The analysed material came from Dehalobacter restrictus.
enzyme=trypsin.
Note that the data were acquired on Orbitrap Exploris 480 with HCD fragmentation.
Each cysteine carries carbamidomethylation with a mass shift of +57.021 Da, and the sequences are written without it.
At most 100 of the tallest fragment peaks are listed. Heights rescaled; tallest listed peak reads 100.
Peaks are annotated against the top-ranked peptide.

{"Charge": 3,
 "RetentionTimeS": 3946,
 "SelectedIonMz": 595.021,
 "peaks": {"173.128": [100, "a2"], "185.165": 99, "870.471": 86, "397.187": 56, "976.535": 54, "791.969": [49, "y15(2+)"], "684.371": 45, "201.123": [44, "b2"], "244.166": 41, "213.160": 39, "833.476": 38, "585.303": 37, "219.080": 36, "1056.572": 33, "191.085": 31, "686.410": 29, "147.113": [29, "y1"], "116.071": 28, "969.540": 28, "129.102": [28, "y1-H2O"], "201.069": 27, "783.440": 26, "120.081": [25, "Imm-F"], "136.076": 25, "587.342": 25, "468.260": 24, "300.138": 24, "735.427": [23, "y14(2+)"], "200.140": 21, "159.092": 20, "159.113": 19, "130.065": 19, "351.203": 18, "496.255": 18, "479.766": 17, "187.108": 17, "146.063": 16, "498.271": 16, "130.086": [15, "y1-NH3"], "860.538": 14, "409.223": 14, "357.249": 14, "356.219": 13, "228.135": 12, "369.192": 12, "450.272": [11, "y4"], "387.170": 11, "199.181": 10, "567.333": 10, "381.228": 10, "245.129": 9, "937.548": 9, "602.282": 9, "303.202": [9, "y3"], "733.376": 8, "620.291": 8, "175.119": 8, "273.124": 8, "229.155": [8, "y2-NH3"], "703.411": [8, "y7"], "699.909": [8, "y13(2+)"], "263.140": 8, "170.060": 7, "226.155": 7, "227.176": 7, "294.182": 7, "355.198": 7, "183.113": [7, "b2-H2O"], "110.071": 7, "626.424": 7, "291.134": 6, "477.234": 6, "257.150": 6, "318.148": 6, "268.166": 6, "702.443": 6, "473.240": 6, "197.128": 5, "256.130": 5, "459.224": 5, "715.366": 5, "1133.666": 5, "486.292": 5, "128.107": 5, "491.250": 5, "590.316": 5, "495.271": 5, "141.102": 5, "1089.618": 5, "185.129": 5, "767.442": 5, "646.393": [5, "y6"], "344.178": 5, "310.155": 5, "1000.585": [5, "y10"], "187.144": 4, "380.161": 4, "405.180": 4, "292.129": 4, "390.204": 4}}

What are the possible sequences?
- TVIALREPSLGPVFGVK: high
Further peaks fit a co-eluting peptide: MSVSVVSFGFK (2+), giving b2 219.080, y2 294.182, b3 318.148, y3 351.203, b4 405.180, y4 498.271, y5 585.303, y6 684.371, y7 783.440, y8 870.471, y9 969.540, y10 1056.572